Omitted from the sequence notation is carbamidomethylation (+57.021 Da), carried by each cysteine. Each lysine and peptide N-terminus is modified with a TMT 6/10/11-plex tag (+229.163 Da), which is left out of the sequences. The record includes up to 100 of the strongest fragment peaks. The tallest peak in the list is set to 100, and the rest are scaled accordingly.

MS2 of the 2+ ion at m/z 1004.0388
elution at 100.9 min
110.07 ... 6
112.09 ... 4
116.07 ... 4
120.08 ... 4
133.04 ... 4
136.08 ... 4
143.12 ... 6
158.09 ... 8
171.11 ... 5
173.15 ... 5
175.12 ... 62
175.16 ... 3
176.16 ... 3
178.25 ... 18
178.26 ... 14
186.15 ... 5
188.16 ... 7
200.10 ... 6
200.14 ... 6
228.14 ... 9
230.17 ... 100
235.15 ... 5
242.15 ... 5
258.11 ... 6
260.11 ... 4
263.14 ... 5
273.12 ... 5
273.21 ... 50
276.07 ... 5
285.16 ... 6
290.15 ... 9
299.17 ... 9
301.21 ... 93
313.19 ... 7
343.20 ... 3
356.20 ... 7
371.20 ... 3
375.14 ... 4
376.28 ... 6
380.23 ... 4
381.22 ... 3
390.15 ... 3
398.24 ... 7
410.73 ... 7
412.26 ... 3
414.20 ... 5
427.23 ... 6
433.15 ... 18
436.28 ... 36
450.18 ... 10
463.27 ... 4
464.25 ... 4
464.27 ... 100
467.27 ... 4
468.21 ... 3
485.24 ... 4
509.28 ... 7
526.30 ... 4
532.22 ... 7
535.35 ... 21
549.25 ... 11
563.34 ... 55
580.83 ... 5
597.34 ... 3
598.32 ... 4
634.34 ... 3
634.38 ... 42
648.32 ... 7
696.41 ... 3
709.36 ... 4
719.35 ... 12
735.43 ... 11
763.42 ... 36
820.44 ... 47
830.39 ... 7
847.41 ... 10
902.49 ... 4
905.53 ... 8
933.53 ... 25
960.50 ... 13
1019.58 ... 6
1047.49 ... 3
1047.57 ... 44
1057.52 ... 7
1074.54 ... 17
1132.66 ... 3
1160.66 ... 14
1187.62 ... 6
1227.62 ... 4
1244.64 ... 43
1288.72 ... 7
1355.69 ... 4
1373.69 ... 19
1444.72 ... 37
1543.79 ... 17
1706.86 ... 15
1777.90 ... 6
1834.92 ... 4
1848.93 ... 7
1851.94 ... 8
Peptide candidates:
#1 AYVAEGLNIQAVVCDR [99%]
Calculated mass: 2006.0458 Da
Precursor error: +8.6 ppm
Share of listed intensity explained: 87%
Cleavages seen: 15 of 15
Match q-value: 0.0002
Measured neutral mass: 2006.063 Da
Residues the ladder does not order: none
Explained peaks:
* 464.27 = b2
* 230.17 = cleaved tag
* 301.21 = b1
* 175.12 = y1
* 563.34 = b3
* 273.21 = a1
* 820.44 = b6
* 1047.57 = b8
* 1244.64 = y11
* 634.38 = b4
* 1444.72 = y13
* 436.28 = a2
* 763.42 = b5
* 933.53 = b7
* 535.35 = a3
* 1373.69 = y12
* 433.15 = y3-NH3
* 1074.54 = y9
* 1543.79 = y14
* 1706.86 = y15
* 1160.66 = b9
* 960.50 = y8
* 719.35 = y6
* 549.25 = y4
* 735.43 = a5
* 450.18 = y3
* 847.41 = y7
* 299.17 = internal QAV
* 228.14 = internal LN
* 290.15 = y2
* 905.53 = a7
* 158.09 = y1-NH3
* 648.32 = y5
* 1288.72 = b10
* 1057.52 = y9-NH3
* 356.20 = internal NIQ
* 532.22 = y4-NH3
* 313.19 = internal IQA
* 830.39 = y7-NH3
* 398.24 = internal GLNI
* 1187.62 = y10
* 285.16 = internal GLN
* 1019.58 = a8
* 427.23 = internal NIQA
* 200.10 = internal QA
* 258.11 = internal AEG
* 200.14 = internal LN-CO
* 143.12 = internal VA-CO
* 273.12 = y2-NH3
* 414.20 = internal EGLN
* 276.07 = internal CD
* 171.11 = internal VA
* 263.14 = internal YV
* 235.15 = internal YV-CO
* 242.15 = internal IQ
* 260.11 = internal VC
* 136.08 = Imm-Y
* 112.09 = Imm-R-NH3
* 133.04 = Imm-C(cam)
* 375.14 = internal VCD
* 1355.69 = y12-H2O
* 1227.62 = y11-NH3
* 412.26 = internal IQAV
* 1132.66 = a9
* 371.20 = internal AEGL

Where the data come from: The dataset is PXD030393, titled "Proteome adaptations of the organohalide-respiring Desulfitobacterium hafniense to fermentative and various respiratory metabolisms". The sample material stems from Desulfitobacterium hafniense DCB-2. The sample: strain: DCB-2; material: cells; extract: OFF-Gel peptide fraction; fraction: 01. The protease used was trypsin. For these measurements the instrument was Orbitrap Fusion Lumos and fragmentation was done by HCD.